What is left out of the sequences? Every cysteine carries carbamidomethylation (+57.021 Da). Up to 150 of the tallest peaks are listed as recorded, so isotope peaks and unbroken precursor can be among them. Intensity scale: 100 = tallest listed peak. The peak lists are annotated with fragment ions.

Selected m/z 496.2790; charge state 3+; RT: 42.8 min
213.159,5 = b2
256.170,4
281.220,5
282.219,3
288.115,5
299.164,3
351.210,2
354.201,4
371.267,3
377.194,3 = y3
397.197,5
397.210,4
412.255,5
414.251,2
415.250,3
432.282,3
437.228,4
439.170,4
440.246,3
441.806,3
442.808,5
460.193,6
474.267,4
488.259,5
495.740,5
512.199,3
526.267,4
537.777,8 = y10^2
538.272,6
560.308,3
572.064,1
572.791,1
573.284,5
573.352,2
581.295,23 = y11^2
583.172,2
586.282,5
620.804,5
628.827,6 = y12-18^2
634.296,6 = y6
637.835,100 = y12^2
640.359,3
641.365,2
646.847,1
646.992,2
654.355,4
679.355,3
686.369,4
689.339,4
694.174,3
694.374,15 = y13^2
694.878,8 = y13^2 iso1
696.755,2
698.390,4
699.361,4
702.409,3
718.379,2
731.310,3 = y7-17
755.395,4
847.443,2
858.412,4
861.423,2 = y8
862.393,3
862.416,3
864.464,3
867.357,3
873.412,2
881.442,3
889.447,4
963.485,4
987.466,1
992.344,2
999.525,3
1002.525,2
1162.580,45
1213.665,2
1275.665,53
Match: VLISGRLNGAEMAR
Reliability: 99%
Calculated mass: 1485.8086 Da | Precursor mass error: +4.4 ppm | Matched intensity: 37% | Backbone bonds with an ion: 7 of 13 | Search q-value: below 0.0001 | Protein: Small ribosomal subunit protein uS3 (rpsC, A5FMZ4) | Organism: Flavobacterium johnsoniae

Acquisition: The sample was obtained from Flavobacterium johnsoniae. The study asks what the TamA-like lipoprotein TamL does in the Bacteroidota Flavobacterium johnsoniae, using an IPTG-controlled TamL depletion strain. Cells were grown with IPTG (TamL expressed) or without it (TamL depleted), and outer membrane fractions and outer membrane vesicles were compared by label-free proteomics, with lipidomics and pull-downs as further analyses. Sample details: medium: CYE medium. Proteins were digested with trypsin. Recorded on timsTOF Pro.